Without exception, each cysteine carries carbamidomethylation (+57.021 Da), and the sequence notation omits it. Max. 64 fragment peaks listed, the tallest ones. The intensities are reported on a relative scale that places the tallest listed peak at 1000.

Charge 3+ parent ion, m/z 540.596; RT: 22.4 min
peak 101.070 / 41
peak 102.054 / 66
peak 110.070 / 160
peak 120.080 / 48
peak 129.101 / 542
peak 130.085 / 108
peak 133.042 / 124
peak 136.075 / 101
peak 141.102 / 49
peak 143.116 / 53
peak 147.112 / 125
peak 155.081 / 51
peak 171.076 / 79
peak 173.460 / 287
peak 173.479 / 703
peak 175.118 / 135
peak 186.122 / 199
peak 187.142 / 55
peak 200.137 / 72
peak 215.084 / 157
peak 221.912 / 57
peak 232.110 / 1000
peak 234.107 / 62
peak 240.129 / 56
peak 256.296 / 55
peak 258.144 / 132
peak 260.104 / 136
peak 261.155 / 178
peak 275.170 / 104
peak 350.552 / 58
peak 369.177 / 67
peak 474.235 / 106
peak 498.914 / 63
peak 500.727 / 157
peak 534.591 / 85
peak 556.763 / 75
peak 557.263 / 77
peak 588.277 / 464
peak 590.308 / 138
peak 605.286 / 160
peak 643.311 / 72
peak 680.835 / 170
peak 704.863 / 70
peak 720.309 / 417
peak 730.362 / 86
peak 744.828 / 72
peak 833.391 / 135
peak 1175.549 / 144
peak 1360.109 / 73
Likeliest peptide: CVGKPGSTLDNSEQK
Certainty: almost certain
Alternatives: none
Formula: C65H110N20O26S
Matched intensity: 57%
Protein: Mitochondrial import inner membrane translocase subunit (H4Q32_000557, A0ABQ8LIP4)
Peak assignments:
mz,ion
101.07,immonium Q
102.05,immonium E
129.10,y1-18
130.09,y1-17
133.04,a1
147.11,y1
155.08,int(PG)
186.12,int(GK)
232.11,a2
258.14,y2-17
260.10,b2
275.17,y2
534.59,p-18^3+
588.28,y11^2+
605.29,y5
643.31,y12-18^2+
680.84,y13^2+
720.31,y6
730.36,y14^2+
833.39,y7
1175.55,y11

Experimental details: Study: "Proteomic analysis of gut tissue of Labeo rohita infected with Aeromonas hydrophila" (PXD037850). The material is from Labeo rohita. Experimental condition: material: intestine tissue; treatment: vehicle (PBS injection); time: 48 hours post infection. Enzymatic digestion was performed using trypsin. Acquired on Orbitrap Fusion with HCD.